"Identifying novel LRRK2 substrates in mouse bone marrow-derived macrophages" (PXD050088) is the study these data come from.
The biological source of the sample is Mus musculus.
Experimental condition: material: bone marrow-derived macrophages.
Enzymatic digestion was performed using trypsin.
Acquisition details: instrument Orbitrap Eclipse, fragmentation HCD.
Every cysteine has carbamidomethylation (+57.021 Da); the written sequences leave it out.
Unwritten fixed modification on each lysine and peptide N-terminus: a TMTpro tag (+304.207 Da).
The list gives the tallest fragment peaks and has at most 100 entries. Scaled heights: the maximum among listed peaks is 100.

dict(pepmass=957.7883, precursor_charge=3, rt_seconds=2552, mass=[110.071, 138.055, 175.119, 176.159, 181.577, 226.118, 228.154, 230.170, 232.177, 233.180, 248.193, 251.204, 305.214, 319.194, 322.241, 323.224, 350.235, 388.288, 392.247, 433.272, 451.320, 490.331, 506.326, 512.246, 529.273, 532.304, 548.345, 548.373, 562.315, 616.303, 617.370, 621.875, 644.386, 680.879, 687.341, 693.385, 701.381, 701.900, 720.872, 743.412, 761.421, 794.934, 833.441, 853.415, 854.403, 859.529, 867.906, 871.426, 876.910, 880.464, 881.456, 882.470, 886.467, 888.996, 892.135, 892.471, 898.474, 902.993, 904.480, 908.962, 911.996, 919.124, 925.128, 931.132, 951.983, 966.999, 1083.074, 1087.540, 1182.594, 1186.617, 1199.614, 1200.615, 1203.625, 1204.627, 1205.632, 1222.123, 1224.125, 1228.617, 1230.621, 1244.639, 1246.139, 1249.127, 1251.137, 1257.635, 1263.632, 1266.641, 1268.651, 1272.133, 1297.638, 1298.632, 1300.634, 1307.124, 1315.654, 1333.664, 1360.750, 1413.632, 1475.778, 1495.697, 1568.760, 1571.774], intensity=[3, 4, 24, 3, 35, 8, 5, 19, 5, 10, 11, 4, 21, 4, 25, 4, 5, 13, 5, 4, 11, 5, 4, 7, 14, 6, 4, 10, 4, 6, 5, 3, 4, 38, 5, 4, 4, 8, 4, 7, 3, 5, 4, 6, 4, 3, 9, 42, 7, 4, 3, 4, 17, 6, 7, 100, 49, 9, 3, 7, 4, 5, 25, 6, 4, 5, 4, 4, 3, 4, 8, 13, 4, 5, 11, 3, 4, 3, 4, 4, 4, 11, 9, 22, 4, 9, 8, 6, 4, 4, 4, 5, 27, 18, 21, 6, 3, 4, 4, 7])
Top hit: SRS[Phospho]GSS[Phospho]QELDGKPSASPQER
How sure: weak
Alternatives: SRS[Phospho]GS[Phospho]SQELDGKPSASPQER, very weak; SRSGS[Phospho]S[Phospho]QELDGKPSASPQER, very weak
Same sequence; the site is what is uncertain.
Protein match: Serine/arginine repetitive matrix protein 2 (Srrm2, Q8BTI8) | Organism: Mus musculus | Measured neutral mass: 2870.343 Da
Interpreted peaks (best match):
y1: 175.119
y4: 529.273
y5: 616.303
y6: 687.341
y8: 871.426
y10: 1360.750
y10^2: 680.879
y11: 1475.778
y12^2: 794.934
b1: 392.247
b2: 548.345
y4-NH3: 512.246
y8-H2O: 853.415
y8-NH3: 854.403
b3-H3PO4: 617.370
b5-H3PO4: 761.421
b10-H3PO4: 1413.632
b12-H3PO4^2: 951.983
precursor-H3PO4^3: 925.128
intact tag: 305.214